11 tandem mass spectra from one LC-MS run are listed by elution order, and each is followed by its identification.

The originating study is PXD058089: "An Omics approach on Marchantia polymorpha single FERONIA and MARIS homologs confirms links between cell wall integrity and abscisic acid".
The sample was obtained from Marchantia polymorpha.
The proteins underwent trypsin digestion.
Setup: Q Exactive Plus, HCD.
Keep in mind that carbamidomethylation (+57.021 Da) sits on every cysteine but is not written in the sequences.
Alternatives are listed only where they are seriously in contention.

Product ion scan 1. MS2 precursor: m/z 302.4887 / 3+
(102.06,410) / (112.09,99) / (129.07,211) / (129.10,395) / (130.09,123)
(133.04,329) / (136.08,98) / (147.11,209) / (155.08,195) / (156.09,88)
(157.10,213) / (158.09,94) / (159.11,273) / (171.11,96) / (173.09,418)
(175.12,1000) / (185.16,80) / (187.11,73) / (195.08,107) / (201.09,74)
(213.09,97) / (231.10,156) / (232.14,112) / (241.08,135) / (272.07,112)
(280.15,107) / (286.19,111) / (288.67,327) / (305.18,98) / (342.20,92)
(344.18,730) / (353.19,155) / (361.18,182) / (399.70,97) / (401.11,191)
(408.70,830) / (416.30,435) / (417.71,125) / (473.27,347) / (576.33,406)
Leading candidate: AEECLKR - very strong, 98%
Precursor error: +0.7 ppm
Backbone bonds with an ion: 5 of 6
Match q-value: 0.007
Neutral mass: 904.444 Da
Residues whose order the peaks leave open: L5-K6
Fragment assignments: {"102.06": "immonium E", "112.09": "immonium R-NH3", "133.04": "immonium C(cam)", "158.09": "y1-NH3", "173.09": "a2", "175.12": "y1", "201.09": "b2", "280.15": "y4-NH3^2+", "286.19": "y2-NH3", "288.67": "y4^2+", "344.18": "y5-H2O^2+", "353.19": "y5^2+", "408.70": "y6-H2O^2+", "416.30": "y3", "417.71": "y6^2+", "576.33": "y4"}

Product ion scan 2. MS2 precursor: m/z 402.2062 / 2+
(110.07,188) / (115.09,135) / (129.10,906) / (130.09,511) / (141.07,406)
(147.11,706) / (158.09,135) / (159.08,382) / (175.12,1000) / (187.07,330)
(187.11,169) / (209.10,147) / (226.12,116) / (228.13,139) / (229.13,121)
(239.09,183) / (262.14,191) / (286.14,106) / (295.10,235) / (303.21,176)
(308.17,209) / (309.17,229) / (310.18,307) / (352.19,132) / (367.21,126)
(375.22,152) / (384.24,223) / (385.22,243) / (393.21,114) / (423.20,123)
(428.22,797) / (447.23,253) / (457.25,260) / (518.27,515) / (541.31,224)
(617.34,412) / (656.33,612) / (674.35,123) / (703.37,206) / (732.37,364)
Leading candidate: ADVAHYK - very strong, 99%
Precursor error: +0.6 ppm
Backbone bonds with an ion: 6 of 6
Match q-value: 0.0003
Neutral mass: 802.398 Da
Residues whose order the peaks leave open: none
Fragment assignments: {"110.07": "immonium H", "129.10": "y1-H2O", "130.09": "y1-NH3", "147.11": "y1", "159.08": "a2", "187.07": "b2", "308.17": "int. VAH", "309.17": "y5^2+", "310.18": "y2", "423.20": "int. DVAH", "447.23": "y3", "518.27": "y4", "617.34": "y5", "732.37": "y6"}

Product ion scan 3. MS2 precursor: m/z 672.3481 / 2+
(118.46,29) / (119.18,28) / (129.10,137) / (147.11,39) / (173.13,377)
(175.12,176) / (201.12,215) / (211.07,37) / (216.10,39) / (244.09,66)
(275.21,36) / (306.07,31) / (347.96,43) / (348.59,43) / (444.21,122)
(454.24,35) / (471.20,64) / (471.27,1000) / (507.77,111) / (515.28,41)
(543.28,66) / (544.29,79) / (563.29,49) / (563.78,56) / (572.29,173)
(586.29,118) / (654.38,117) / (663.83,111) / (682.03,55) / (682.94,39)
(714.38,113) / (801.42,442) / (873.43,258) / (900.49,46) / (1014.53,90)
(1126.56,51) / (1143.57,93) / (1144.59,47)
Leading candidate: SIENVSKDPAQR - very strong, 99%
Precursor error: -1.8 ppm
Backbone bonds with an ion: 8 of 11
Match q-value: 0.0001
Neutral mass: 1342.682 Da
Residues whose order the peaks leave open: S1-I2, P9-Q11
Fragment assignments: {"173.13": "a2", "175.12": "y1", "201.12": "b2", "216.10": "int. EN-CO", "244.09": "int. EN", "444.21": "b4", "454.24": "y4-NH3", "471.27": "y4", "507.77": "y9^2+", "515.28": "a5", "543.28": "b5", "563.29": "y10-H2O^2+", "563.78": "y10-NH3^2+", "572.29": "y10^2+", "586.29": "y5", "663.83": "precursor-NH3^2+", "714.38": "y6", "801.42": "y7", "873.43": "b8", "900.49": "y8", "1014.53": "y9", "1143.57": "y10"}

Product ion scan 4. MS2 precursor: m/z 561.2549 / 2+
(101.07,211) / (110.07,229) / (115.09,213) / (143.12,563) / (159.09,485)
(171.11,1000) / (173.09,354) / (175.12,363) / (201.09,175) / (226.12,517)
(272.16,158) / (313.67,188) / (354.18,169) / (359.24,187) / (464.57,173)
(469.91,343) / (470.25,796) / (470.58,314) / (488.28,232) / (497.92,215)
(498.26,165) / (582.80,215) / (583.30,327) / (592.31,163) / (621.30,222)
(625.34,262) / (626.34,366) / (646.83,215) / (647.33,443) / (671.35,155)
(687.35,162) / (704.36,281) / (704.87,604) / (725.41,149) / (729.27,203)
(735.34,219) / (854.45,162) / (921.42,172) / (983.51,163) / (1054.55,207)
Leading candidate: AEWNGIM(+15.99)ER - very strong, 99%
Precursor error: -1.7 ppm
Backbone bonds with an ion: 4 of 8
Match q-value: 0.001
Neutral mass: 1120.495 Da
Residues whose order the peaks leave open: A1-E2, G5-E8
Fragment assignments: {"159.09": "immonium W", "173.09": "a2", "175.12": "y1", "201.09": "b2", "621.30": "y5", "671.35": "y6-CH4SO", "735.34": "y6", "921.42": "y7"}

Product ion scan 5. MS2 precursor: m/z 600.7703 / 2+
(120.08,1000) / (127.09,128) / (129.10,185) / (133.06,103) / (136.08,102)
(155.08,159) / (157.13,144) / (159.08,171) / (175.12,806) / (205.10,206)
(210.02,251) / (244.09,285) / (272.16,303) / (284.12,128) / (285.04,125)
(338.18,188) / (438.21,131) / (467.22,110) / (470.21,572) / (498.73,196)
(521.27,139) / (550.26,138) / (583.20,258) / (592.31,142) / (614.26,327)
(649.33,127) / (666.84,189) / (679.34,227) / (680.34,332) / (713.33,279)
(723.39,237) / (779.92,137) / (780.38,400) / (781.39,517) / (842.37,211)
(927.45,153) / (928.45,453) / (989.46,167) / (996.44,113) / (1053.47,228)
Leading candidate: FGGPEVM(+15.99)EYR - very strong, 99%
Precursor error: -1.7 ppm
Backbone bonds with an ion: 9 of 9
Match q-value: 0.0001
Neutral mass: 1199.526 Da
Residues whose order the peaks leave open: none
Fragment assignments: {"120.08": "immonium F", "127.09": "int. GP-CO", "136.08": "immonium Y", "155.08": "int. GP", "175.12": "y1", "205.10": "b2", "284.12": "int. GPE", "338.18": "y2", "438.21": "y7-CH4SO^2+", "467.22": "y3", "470.21": "y7^2+", "498.73": "y8^2+", "550.26": "y4-CH4SO", "614.26": "y4", "649.33": "y5-CH4SO", "713.33": "y5", "842.37": "y6", "989.46": "y9-CH4SO", "996.44": "y8", "1053.47": "y9"}
Looks chimeric with: TGLFTSAATSSR/2 at m/z 599.81, with b2 159.08, b3 272.16, y5 521.27, y6 592.31, y7 679.34, y8 780.38, y9 927.45

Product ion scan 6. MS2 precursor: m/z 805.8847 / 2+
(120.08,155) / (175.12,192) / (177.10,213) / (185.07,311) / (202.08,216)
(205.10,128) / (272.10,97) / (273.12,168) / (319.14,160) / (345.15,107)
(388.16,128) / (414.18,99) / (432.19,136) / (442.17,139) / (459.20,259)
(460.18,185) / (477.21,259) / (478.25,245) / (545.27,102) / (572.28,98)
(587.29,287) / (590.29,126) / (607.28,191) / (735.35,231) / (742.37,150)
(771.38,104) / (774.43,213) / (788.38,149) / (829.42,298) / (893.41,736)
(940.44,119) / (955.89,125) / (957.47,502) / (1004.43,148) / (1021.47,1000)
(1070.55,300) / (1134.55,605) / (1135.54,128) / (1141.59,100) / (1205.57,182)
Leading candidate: GFNSAIQSAQEGM(+15.99)VR - very strong, 99%
Precursor error: +1.9 ppm
Backbone bonds with an ion: 9 of 14
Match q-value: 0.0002
Neutral mass: 1609.755 Da
Residues whose order the peaks leave open: G1-F2, S4-A5, S8-A9, G12-V14
Fragment assignments: {"120.08": "immonium F", "175.12": "y1", "177.10": "a2", "202.08": "int. NS", "205.10": "b2", "273.12": "int. NSA", "319.14": "b3", "388.16": "b4-H2O", "459.20": "b5-H2O", "460.18": "b5-NH3", "477.21": "b5", "478.25": "y4", "572.28": "b6-H2O", "590.29": "b6", "607.28": "y5", "735.35": "y6", "829.42": "y8-CH4SO", "893.41": "y8", "957.47": "y9-CH4SO", "1004.43": "y9-NH3", "1021.47": "y9", "1070.55": "y10-CH4SO", "1134.55": "y10", "1141.59": "y11-CH4SO"}

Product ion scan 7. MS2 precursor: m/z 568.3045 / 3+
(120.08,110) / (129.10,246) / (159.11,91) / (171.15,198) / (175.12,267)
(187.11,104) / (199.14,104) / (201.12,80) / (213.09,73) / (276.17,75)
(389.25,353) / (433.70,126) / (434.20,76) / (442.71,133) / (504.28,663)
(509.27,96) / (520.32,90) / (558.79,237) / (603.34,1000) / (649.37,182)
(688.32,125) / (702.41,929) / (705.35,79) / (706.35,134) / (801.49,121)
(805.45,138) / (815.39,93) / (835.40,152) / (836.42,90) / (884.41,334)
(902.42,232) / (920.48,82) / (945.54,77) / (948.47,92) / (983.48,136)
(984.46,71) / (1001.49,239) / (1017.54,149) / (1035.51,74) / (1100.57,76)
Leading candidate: KVEENGTGSVVVDLTR - very strong, 99%
Precursor error: +1.1 ppm
Backbone bonds with an ion: 8 of 15
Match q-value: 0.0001
Neutral mass: 1701.892 Da
Residues whose order the peaks leave open: K1-G8
Fragment assignments: {"159.11": "int. SV-CO", "171.15": "int. VV-CO", "175.12": "y1", "187.11": "int. SV", "199.14": "int. VV", "276.17": "y2", "389.25": "y3", "442.71": "b9-H2O^2+", "504.28": "y4", "603.34": "y5", "702.41": "y6", "801.49": "y7", "815.39": "b8", "884.41": "b9-H2O", "902.42": "b9", "983.48": "b10-H2O", "984.46": "b10-NH3", "1001.49": "b10"}
Looks chimeric with: KAGSDTQPDGVEVFVR/3 at m/z 568.96, with y4 520.32, y5 649.37, b7 688.32, y7 805.45, y8 920.48, y9 1017.54

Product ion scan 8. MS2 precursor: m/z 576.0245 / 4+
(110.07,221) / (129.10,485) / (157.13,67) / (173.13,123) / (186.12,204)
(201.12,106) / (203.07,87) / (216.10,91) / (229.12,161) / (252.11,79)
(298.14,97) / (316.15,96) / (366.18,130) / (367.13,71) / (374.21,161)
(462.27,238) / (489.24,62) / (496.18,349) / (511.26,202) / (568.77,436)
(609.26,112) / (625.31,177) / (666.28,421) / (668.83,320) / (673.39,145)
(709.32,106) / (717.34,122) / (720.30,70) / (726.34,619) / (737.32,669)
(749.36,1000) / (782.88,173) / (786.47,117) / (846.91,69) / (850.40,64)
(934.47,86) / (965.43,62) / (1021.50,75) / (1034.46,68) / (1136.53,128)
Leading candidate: HNDELGALDSIDSGKPYDQAR - very strong, 99%
Precursor error: +0.9 ppm
Backbone bonds with an ion: 15 of 20
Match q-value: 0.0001
Neutral mass: 2300.069 Da
Residues whose order the peaks leave open: H1-N2, G14-K15, P16-Y17, Q19-R21
Fragment assignments: {"110.07": "immonium H", "173.13": "int. SI-CO", "186.12": "int. GK", "201.12": "int. SI", "203.07": "int. DS", "229.12": "int. LD", "252.11": "b2", "298.14": "int. LDS-H2O", "316.15": "int. LDS", "366.18": "y6-H2O^2+", "367.13": "b3", "374.21": "y3", "489.24": "y4", "496.18": "b4", "511.26": "y9^2+", "568.77": "y10^2+", "609.26": "b5", "625.31": "y11^2+", "666.28": "b6", "668.83": "y12^2+", "709.32": "a7", "717.34": "y13-H2O^2+", "720.30": "b7-NH3", "726.34": "y13^2+", "737.32": "b7", "749.36": "y6", "782.88": "y14^2+", "846.91": "y16^2+", "850.40": "b8", "934.47": "y8", "965.43": "b9", "1021.50": "y9", "1034.46": "b10-H2O", "1136.53": "y10"}

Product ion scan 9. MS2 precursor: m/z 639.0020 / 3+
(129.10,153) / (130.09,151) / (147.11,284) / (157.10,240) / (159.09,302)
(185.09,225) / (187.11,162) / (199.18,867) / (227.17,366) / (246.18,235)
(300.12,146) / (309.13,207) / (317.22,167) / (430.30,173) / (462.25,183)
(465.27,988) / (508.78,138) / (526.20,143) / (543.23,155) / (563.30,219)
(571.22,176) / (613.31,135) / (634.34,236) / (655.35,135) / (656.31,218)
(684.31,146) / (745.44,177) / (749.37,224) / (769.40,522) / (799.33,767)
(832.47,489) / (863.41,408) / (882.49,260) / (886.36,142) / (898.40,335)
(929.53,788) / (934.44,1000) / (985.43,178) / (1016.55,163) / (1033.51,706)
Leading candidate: IIWGGQNIVANDATSEVK - very strong, 99%
Precursor error: -0.3 ppm
Backbone bonds with an ion: 12 of 17
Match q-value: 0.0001
Neutral mass: 1913.984 Da
Residues whose order the peaks leave open: W3-Q6, S15-E16
Fragment assignments: {"129.10": "y1-H2O", "130.09": "y1-NH3", "147.11": "y1", "159.09": "immonium W", "199.18": "a2", "227.17": "b2", "246.18": "y2", "462.25": "y4", "563.30": "y5", "634.34": "y6", "655.35": "b6", "749.37": "y7", "769.40": "b7", "863.41": "y8", "882.49": "b8", "934.44": "y9", "1033.51": "y10"}

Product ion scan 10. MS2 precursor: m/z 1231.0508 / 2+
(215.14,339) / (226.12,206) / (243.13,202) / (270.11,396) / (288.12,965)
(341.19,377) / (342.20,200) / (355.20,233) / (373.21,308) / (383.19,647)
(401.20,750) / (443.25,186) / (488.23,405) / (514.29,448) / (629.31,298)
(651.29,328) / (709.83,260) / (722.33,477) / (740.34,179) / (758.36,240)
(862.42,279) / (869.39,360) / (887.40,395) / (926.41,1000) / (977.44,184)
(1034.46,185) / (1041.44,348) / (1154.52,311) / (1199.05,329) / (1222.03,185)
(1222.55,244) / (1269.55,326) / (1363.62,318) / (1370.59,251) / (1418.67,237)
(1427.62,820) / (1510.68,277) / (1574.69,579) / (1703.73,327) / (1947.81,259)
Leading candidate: ADTLLDEEFGTDLDGFAYM(+15.99)HGK - very strong, 99%
Precursor error: +3.2 ppm
Backbone bonds with an ion: 17 of 21
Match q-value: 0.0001
Neutral mass: 2460.087 Da
Residues whose order the peaks leave open: A1-T3, H20-K22
Fragment assignments: {"215.14": "int. TL", "270.11": "b3-H2O", "288.12": "b3", "341.19": "y3", "342.20": "int. LLD", "373.21": "a4", "383.19": "b4-H2O", "401.20": "b4", "443.25": "int. DTLL", "488.23": "y4", "514.29": "b5", "629.31": "b6", "651.29": "y5", "722.33": "y6", "740.34": "b7-H2O", "758.36": "b7", "862.42": "y8-CH4SO", "869.39": "y7", "887.40": "b8", "926.41": "y8", "977.44": "y9-CH4SO", "1034.46": "b9", "1041.44": "y9", "1154.52": "y10", "1222.03": "precursor-H2O^2+", "1269.55": "y11", "1363.62": "y13-CH4SO", "1370.59": "y12", "1427.62": "y13", "1574.69": "y14", "1703.73": "y15", "1947.81": "y17"}

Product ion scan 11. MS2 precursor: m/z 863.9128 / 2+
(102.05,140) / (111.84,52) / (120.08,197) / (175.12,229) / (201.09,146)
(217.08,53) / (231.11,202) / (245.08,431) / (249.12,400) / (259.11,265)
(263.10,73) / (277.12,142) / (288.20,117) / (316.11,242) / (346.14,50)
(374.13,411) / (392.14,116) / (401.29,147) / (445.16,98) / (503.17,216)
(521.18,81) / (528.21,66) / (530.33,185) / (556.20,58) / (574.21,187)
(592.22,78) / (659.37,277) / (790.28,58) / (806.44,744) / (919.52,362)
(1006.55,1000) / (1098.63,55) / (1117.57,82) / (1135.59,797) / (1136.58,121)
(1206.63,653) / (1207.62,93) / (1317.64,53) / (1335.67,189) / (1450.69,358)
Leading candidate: EFDEAESLFEELLR - very strong, 99%
Precursor error: +0.8 ppm
Backbone bonds with an ion: 12 of 13
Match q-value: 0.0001
Neutral mass: 1725.811 Da
Residues whose order the peaks leave open: E1-F2
Fragment assignments: {"102.05": "a1", "120.08": "immonium F", "175.12": "y1", "201.09": "int. EA", "217.08": "int. ES", "245.08": "int. DE", "249.12": "a2", "259.11": "b2-H2O", "263.10": "int. FD", "277.12": "b2", "288.20": "y2", "316.11": "int. DEA", "374.13": "b3-H2O", "392.14": "b3", "401.29": "y3", "445.16": "int. DEAE", "503.17": "b4-H2O", "521.18": "b4", "530.33": "y4", "574.21": "b5-H2O", "592.22": "b5", "659.37": "y5", "790.28": "b7-H2O", "806.44": "y6", "919.52": "y7", "1006.55": "y8", "1117.57": "y9-H2O", "1135.59": "y9", "1206.63": "y10", "1335.67": "y11", "1450.69": "y12"}